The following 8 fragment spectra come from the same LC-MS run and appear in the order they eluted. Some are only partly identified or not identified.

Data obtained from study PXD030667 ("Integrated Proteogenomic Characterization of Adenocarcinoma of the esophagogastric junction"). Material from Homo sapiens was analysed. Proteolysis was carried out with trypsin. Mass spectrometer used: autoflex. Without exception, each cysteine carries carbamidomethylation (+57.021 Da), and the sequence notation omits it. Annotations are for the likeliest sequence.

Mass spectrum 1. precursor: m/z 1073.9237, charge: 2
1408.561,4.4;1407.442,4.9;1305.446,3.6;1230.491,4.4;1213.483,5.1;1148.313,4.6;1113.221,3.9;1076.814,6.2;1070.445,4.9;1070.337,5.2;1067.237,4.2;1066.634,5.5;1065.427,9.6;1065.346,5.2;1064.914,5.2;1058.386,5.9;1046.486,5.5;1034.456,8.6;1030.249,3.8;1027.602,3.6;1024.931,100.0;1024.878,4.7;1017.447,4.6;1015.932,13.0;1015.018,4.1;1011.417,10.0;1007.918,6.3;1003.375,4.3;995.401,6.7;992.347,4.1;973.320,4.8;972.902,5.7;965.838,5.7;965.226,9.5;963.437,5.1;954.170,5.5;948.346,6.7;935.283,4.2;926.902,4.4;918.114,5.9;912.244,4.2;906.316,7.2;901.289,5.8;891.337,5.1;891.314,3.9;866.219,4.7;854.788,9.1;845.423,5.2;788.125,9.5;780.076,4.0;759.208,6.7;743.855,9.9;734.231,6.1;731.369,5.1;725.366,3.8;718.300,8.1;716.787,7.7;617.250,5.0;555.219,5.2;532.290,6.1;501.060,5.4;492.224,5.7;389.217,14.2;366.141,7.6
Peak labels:
389.217,y5
731.369,y9
1046.486,y12
1213.483,y13
972.902,y19^2
617.250,b5
718.300,b6
992.347,b20-17^2
1024.931,parent-98^2
1064.914,parent-18^2
1065.427,parent-17^2
Call: SDREETESS[Phospho]EGEEAAAGGGAK
Confidence in the match: favoured
Alternative assignments: SDREETES[Phospho]SEGEEAAAGGGAK [outside chance]
These differ only in where the modification sits.
Measured neutral mass: 2145.833 Da

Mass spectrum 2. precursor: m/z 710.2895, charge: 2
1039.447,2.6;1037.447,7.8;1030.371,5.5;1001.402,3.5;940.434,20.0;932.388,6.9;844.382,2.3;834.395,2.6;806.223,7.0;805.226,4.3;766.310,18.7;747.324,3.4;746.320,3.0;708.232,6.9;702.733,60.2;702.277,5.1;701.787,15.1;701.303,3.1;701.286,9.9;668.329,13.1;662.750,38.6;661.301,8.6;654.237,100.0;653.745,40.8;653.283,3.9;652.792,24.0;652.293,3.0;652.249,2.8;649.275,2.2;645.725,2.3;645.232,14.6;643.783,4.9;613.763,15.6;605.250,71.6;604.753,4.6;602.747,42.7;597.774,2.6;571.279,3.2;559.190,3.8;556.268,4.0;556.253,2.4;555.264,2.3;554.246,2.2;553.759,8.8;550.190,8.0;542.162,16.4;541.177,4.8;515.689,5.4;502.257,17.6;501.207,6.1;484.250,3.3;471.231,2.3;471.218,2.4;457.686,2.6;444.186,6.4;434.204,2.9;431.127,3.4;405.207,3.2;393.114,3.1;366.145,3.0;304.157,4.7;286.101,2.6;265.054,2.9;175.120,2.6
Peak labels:
175.120,y1
649.275,y5
746.320,y6
940.434,y8
602.747,y10^2
553.759,y10-98^2
559.190,b5-18
661.301,parent-98^2
701.286,parent-18^2
701.787,parent-17^2
Call: QSPS[Phospho]PPPEEESR
Confidence in the match: probable
Formula: C55H87N16O26P; Calculated mass: 1418.5715 Da; Measured neutral mass: 1418.564 Da; Order not fixed by the main ion series: Q1-S2, P3-S4, E8-S11

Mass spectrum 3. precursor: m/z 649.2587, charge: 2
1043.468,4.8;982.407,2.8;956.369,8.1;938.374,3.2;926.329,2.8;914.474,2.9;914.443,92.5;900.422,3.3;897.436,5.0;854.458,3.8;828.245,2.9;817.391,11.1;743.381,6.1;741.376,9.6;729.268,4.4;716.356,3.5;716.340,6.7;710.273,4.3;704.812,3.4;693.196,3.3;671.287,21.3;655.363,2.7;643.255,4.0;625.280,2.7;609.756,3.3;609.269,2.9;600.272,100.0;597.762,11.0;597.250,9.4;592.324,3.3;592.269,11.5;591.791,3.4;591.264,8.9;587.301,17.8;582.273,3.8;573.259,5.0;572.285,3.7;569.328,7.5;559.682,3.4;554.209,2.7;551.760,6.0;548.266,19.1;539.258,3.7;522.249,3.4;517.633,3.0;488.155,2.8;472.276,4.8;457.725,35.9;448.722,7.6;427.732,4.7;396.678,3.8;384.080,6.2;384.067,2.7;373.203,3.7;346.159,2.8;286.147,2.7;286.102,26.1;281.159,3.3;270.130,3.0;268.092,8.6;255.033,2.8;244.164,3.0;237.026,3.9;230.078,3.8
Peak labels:
244.164,y2
373.203,y3
472.276,y4
587.301,y5
716.340,y6
817.391,y7
914.443,y8
457.725,y8^2
522.249,y9^2
255.033,b2
384.080,b3
448.722,y8-18^2
237.026,b2-18
286.102,b3-98
956.369,b9-98
600.272,parent-98^2
671.287,internal PTEDVE
Call: S[Phospho]SEPTEDVEPK
Confidence in the match: favoured
Alternative assignments: SS[Phospho]EPTEDVEPK [outside chance]
These differ only in where the modification sits.
Measured neutral mass: 1296.503 Da

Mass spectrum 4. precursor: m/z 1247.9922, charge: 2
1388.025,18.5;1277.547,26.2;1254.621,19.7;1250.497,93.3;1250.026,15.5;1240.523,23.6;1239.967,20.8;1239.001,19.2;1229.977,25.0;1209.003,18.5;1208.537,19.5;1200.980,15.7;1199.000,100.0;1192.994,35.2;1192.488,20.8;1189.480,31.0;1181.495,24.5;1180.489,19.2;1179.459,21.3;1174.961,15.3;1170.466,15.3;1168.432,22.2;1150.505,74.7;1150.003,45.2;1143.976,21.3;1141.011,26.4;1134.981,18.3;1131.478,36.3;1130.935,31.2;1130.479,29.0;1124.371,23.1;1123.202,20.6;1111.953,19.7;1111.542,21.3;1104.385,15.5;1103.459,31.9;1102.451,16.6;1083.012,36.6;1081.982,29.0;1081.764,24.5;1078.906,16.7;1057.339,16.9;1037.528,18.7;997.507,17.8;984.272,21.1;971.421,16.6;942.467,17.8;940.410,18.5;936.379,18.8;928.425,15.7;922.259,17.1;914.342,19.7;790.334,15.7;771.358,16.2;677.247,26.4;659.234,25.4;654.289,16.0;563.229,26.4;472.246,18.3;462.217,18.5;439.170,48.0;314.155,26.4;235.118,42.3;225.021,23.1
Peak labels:
439.170,y3
654.289,y5
1208.537,y10
1130.935,y19^2
1179.459,y20^2
235.118,b2
677.247,b6
790.334,b7
1277.547,y11-98
1130.479,y20-98^2
1170.466,y20-18^2
659.234,b6-18
1102.451,b10-18
1189.480,b11-98
1111.953,b20-98^2
1199.000,parent-98^2
Call: HPPDDDLSQDS[Phospho]PEQEASKS[Phospho]PR
Confidence in the match: favoured
Alternative assignments: HPPDDDLSQDS[Phospho]PEQEAS[Phospho]KSPR [outside chance]
These differ only in where the modification sits.
Measured neutral mass: 2493.970 Da

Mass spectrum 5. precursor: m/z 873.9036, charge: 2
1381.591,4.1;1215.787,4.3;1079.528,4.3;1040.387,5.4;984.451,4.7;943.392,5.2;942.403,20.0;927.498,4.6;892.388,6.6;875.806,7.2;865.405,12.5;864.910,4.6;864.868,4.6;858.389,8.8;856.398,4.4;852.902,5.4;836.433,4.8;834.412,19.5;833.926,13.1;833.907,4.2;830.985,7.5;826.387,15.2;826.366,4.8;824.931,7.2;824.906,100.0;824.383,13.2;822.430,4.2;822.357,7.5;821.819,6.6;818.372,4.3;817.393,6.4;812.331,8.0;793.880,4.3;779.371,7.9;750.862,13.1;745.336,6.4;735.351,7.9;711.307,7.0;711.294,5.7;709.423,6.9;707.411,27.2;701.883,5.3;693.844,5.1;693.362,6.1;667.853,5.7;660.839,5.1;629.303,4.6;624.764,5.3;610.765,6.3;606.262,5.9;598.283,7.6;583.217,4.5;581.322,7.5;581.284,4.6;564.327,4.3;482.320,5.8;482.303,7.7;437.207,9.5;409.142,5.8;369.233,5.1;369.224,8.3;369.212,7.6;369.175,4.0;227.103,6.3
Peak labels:
369.224,y3
482.303,y4
707.411,y6
693.362,y11^2
750.862,y12^2
745.336,b6
1040.387,b8
856.398,y7-18
984.451,y8-18
701.883,y12-98^2
942.403,b8-98
824.906,parent-98^2
864.910,parent-18^2
865.405,parent-17^2
Call: MDDNLRQS[Phospho]PQLPPR
Confidence in the match: probable
Formula: C69H116N23O26PS; Calculated mass: 1745.7920 Da; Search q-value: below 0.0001; Measured neutral mass: 1745.793 Da; Order not fixed by the main ion series: M1-D2, N4-R6, Q7-S8, P9-Q10, P12-R14

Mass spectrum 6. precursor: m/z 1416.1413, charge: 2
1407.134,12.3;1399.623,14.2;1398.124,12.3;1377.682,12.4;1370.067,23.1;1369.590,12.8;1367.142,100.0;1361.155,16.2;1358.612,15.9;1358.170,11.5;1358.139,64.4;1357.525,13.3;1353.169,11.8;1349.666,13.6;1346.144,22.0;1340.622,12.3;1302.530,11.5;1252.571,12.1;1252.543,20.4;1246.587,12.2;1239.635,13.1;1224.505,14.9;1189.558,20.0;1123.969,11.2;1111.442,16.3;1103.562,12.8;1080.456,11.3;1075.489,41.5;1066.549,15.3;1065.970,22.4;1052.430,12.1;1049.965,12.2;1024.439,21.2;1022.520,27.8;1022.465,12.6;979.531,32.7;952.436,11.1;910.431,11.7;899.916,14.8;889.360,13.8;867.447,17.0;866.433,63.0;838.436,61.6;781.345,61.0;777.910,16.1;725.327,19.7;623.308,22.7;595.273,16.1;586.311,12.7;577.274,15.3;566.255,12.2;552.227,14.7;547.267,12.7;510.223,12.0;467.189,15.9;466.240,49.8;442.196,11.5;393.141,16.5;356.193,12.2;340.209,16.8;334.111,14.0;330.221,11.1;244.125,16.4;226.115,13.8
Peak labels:
466.240,y4
595.273,y5
781.345,y7
1022.520,y9
1252.571,y11
1080.456,y20^2
1123.969,y21^2
244.125,b3
866.433,b9
979.531,b10
1066.549,b11
577.274,y5-18
226.115,b3-18
838.436,a9
1367.142,parent-98^2
1407.134,parent-18^2
Call: GSVILDSGHLSTASSS[Phospho]DDLKGEEGSFR
Confidence in the match: uncertain
Alternative assignments: GSVILDSGHLST[Phospho]ASSSDDLKGEEGSFR [outside chance]; GSVILDSGHLSTAS[Phospho]SSDDLKGEEGSFR [outside chance]; GSVILDSGHLSTASS[Phospho]SDDLKGEEGSFR [outside chance]
These differ only in where the modification sits.
Measured neutral mass: 2830.268 Da

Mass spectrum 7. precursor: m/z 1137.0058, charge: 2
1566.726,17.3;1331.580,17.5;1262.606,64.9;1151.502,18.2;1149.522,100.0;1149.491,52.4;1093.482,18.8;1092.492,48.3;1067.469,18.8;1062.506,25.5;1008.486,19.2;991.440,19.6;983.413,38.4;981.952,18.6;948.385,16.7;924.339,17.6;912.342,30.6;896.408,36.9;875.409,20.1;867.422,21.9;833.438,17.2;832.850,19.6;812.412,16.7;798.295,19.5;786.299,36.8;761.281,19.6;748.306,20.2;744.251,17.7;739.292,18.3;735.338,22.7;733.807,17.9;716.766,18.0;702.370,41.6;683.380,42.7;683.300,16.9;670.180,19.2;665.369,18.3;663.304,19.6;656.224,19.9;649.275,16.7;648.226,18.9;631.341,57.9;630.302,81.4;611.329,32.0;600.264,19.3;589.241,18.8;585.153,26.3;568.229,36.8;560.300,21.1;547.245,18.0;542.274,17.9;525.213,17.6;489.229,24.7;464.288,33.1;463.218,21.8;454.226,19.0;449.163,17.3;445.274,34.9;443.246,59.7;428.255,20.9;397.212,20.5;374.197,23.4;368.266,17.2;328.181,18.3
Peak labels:
445.274,y4
560.300,y5
631.341,y6
702.370,y7
991.440,y9
1092.492,y10
1149.522,y11
1262.606,y12
328.181,b3
630.302,b6
912.342,b8
428.255,y4-17
397.212,b4-18
Call: DVISNTS[Phospho]DVIGTCEAADVAQK
Confidence in the match: favoured
Alternative assignments: DVISNT[Phospho]SDVIGTCEAADVAQK [outside chance]; DVIS[Phospho]NTSDVIGTCEAADVAQK [outside chance]
These differ only in where the modification sits.
Measured neutral mass: 2271.997 Da

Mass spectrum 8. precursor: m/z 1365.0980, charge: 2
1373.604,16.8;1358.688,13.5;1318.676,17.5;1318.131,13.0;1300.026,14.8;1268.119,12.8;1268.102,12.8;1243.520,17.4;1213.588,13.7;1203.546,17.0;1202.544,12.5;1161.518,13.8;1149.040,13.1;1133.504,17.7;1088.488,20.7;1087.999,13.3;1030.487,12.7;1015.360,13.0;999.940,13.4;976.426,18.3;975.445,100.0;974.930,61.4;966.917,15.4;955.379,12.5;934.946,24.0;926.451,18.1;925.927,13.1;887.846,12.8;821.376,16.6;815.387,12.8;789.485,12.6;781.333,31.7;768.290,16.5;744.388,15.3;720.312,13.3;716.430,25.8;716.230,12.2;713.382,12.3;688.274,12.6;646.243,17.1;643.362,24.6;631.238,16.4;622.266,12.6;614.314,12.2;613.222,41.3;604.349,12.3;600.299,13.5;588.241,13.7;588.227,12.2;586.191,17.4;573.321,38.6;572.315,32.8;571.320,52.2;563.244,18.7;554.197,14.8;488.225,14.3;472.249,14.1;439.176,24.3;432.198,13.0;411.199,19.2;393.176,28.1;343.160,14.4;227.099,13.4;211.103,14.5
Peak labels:
571.320,y5
713.382,y7
974.930,y18^2
1087.999,y20^2
343.160,b3
781.333,b7
975.445,b9
1202.544,y23-98^2
Call: NLDPDPEPPSPDS[Phospho]PTETFAAPAEVR
Confidence in the match: outside chance
Alternative assignments: NLDPDPEPPSPDSPTET[Phospho]FAAPAEVR [outside chance]; NLDPDPEPPS[Phospho]PDSPTETFAAPAEVR [outside chance]; NLDPDPEPPSPDSPT[Phospho]ETFAAPAEVR [outside chance]
These differ only in where the modification sits.
Measured neutral mass: 2728.181 Da